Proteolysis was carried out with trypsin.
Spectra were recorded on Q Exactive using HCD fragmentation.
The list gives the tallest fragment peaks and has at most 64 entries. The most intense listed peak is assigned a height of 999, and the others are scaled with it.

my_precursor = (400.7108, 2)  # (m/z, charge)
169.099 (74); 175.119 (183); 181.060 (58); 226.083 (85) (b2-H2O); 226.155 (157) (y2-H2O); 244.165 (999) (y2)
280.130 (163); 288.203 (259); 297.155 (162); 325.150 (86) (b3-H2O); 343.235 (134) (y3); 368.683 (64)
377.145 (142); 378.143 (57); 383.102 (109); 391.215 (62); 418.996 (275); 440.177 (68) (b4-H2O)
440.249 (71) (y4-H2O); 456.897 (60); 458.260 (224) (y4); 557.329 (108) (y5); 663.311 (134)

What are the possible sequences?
{"ENVDVPK": "confident, 99%"}

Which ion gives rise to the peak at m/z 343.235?
That peak, m/z 343.235, is y3: the last 3 residues (VPK), charge 1+.

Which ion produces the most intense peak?
You are looking at y2 at m/z 244.165, which corresponds to the last 2 residues (PK), charge 1+.